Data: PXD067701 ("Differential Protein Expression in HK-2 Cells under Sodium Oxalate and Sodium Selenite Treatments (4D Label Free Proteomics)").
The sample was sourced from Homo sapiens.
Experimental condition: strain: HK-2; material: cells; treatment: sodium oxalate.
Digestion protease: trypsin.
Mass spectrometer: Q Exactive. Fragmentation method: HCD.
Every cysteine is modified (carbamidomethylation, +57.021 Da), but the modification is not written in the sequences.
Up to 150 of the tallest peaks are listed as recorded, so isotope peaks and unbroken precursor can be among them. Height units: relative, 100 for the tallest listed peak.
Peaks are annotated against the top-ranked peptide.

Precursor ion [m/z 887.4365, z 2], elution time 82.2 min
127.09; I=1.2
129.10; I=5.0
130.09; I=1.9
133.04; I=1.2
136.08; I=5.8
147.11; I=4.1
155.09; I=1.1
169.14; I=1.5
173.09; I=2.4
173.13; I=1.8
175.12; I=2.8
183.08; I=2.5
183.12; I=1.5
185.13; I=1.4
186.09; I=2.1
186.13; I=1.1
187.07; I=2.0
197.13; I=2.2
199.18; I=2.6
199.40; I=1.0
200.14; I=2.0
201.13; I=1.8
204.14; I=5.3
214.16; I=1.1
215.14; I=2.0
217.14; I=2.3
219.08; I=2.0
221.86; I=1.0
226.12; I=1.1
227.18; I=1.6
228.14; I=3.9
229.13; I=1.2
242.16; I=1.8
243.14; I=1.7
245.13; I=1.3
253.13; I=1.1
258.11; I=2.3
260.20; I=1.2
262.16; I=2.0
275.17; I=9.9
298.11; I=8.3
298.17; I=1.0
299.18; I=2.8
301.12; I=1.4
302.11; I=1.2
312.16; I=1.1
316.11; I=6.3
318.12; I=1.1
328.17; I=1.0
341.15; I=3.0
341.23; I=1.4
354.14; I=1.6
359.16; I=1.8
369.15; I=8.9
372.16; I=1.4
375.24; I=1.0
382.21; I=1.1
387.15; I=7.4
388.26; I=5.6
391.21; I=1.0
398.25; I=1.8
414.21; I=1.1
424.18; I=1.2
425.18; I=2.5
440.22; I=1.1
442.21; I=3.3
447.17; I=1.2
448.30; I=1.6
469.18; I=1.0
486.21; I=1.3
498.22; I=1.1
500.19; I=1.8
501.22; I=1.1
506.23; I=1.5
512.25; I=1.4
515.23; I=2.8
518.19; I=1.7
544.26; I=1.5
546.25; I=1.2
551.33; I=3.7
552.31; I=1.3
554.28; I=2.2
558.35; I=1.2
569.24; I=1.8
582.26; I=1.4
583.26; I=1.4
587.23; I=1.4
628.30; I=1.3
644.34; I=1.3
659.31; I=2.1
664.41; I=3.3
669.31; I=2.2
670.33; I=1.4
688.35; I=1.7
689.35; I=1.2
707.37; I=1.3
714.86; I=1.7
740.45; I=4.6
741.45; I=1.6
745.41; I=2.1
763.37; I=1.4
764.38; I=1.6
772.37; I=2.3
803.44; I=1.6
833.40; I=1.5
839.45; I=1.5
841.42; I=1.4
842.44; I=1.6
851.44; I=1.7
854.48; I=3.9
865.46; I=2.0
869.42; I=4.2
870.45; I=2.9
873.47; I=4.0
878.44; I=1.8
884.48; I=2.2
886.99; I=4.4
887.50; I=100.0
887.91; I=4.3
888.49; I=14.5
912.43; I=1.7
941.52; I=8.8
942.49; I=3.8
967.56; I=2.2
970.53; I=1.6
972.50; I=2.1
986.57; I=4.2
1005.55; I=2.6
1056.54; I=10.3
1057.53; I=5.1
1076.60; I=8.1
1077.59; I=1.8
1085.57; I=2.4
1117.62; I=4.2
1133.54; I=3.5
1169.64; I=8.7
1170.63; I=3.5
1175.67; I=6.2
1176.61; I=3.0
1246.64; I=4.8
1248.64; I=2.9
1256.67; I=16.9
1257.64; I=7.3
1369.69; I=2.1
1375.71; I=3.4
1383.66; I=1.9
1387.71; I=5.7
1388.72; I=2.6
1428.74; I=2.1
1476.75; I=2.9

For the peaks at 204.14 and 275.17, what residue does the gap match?
Gap: 71.03 | Match: alanine (A) | Residue mass: 71.04

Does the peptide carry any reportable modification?
None.

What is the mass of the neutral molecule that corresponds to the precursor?
1772.858 Da. Working: subtract the proton mass 1.00728 from the m/z, then multiply by 2.

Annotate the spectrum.
y1 +K 147.11 | y2 +G 204.14 | y3 +A 275.17 | y4 +I 388.26 | y5 +Y 551.33 | y6 +L 664.41 | y8 +GY 884.48 | y9 +G 941.52 | y10 +D 1056.54 | y11 +L 1169.64 | y12 +S 1256.67 | y13 +M 1387.71 | b3 +EAD 316.11 | b4 +A 387.15 | b5 +M 518.19 | y1-18 129.10 | y1-17 130.09 | y2-18 186.13 | y13-18 1369.69 | b2-18 183.08 | b3-18 298.11 | b4-18 369.15 | b5-18 500.19 | b6-18 587.23 | a2 173.09 | a4 359.16 | prec-18^2+ 878.44 | internal-ADA 258.11 | internal-YLY 440.22 | imm Y 136.08 | y13 iso1 1388.72

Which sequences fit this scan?
- EADAMSLDGGYLYIAGK, very strong

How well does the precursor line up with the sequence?
m/z (calc) = 887.4218; error = +16.5 ppm.

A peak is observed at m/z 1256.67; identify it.
You are looking at y12 at m/z 1256.67, which corresponds to the last 12 residues (SLDGGYLYIAGK), charge 1+.

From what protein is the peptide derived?
Serotransferrin (TF, Q29443, Bos taurus), residues 407 to 423.

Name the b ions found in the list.
b3, b4 and b5.